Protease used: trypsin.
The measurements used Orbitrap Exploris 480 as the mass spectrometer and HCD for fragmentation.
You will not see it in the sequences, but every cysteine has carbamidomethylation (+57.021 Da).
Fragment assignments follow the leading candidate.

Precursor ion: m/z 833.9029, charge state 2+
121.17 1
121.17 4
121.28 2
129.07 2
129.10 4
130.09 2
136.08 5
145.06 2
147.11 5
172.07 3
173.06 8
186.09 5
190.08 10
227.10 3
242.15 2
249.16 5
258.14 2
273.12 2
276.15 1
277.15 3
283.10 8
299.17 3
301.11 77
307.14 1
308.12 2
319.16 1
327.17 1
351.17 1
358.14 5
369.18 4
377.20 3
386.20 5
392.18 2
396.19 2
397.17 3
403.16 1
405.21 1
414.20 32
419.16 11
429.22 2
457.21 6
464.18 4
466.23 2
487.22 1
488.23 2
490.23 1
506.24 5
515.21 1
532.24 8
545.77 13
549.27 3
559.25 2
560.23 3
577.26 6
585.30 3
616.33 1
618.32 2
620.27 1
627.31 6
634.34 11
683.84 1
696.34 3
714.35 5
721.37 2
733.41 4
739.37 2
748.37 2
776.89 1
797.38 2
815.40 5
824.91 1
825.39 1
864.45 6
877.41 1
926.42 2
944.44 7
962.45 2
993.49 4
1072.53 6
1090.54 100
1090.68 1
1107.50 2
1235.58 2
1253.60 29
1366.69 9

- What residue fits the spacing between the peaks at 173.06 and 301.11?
  The match is glutamine (Q): gap 128.05, residue mass 128.06.

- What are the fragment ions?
  147.11: y1 +K; 276.15: y2 +E; 377.20: y3 +T; 506.24: y4 +E; 634.34: y5 +K; 733.41: y6 +V; 864.45: y7 +M; 993.49: y8 +E; 1090.54: y9 +P; 545.77: y9++; 1253.60: y10 +Y; 627.31: y10++; 1366.69: y11 +L; 683.84: y11++; 173.06: b2 +DG; 301.11: b3 +Q; 414.20: b4 +L; 577.26: b5 +Y; 129.10: y1-H2O; 130.09: y1-NH3; 258.14: y2-H2O; 488.23: y4-H2O; 616.33: y5-H2O; 1072.53: y9-H2O; 739.37: y12-NH3++; 283.10: b3-H2O; 396.19: b4-H2O; 397.17: b4-NH3; 559.25: b5-H2O; 560.23: b5-NH3; 145.06: a2; 273.12: a3; 386.20: a4; 549.27: a5; 825.39: prec-NH3++; 186.09: int(GQ); 227.10: int(PE); 242.15: int(QL); 249.16: int(LY-CO); 277.15: int(LY); 299.17: int(GQL); 358.14: int(PEM); 405.21: int(QLY); 457.21: int(PEMV); 585.30: int(PEMVK); 714.35: int(PEMVKE); 136.08: imm(Y)

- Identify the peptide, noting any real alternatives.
  DGQLYPEMVKETEK
Estimated confidence: 0.99
Alternative assignments: none

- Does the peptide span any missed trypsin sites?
  No cut occurred after K10, so the count is 1.

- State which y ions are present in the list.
  y1, y2, y3, y4, y5, y6, y7, y8, y9, y10 and y11.

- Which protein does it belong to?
  BnaA10g03690D protein (BnaA10g03690D, A0A078IAU6, Brassica napus), residues 174 to 187; it is shared, with other genes numbering 1.